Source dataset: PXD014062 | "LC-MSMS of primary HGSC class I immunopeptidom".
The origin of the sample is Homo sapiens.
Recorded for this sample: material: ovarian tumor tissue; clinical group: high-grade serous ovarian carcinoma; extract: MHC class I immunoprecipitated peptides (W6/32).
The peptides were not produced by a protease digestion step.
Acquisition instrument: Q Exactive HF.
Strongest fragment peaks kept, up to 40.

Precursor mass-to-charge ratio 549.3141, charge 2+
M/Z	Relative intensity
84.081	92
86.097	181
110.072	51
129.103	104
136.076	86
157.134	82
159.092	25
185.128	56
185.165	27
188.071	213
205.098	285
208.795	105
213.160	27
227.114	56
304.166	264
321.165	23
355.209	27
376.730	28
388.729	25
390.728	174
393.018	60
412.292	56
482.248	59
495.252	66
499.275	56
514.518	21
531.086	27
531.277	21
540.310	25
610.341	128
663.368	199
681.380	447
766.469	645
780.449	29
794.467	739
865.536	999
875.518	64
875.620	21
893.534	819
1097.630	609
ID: SRHTKAIVW 0.99
Mods: none
Formula: C50H80N16O12
Calculated monoisotopic mass: 1096.6142 Da
Error: -0.5 ppm
Matched intensity: 85%
Bonds covered: 5 of 8
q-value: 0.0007
Protein: ATP-citrate synthase (ACLY, P53396)
Position in protein: 494-502
Organism: Homo sapiens
Order taken from the database: S1-T4
Peak identities: 865.536 a8, 893.534 b8, 794.467 b7, 766.469 a7, 1097.630 prec, 681.380 b6, 205.098 y1, 304.166 y2, 663.368 b6-18, 86.097 imm L/I, 610.341 b5, 84.081 imm K-17, 157.134 int AI-28, 875.518 b8-18, 482.248 b4, 412.292 int KAIV, 185.128 int AI, 227.114 b2-17, 110.072 imm H, 185.165 int IV-28, 213.160 int IV, 159.092 imm W, 540.310 prec-18^2, 388.729 b7-18^2